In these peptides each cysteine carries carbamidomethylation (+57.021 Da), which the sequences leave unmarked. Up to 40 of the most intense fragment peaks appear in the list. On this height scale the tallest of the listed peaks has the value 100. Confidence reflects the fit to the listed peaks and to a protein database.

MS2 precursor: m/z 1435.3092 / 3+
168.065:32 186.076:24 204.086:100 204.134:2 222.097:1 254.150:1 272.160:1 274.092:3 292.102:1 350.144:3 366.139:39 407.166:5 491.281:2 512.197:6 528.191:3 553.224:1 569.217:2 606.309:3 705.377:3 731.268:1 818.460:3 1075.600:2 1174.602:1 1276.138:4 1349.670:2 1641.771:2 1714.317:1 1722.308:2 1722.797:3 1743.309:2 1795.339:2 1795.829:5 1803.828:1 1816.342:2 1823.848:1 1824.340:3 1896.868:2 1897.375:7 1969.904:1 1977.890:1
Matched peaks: y2 +GK at 204.134; y5 +STV at 491.281; y6 +D at 606.309; y7 +V at 705.377; y8 +I at 818.460; y11 +GTV at 1075.600; b3 +GLT at 272.160; b3-H2O at 254.150; HexNAc-2H2O at 168.065; HexNAc-H2O at 186.076; HexNAc at 204.086; HexHexNAc at 366.139; HexHexNAcFuc at 512.197; Hex2HexNAc at 528.191; Y0 2+ at 1174.602; Y1 2+ at 1276.138
Peptide call: GLTLQNSQWMNGTVIVDSTVGK plus an N-glycan near 1956 Da; its composition is open
Certainty: 0.90
Observed mass: 4302.906 Da

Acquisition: Enzyme used for proteolysis: trypsin. Fragmented using HCD.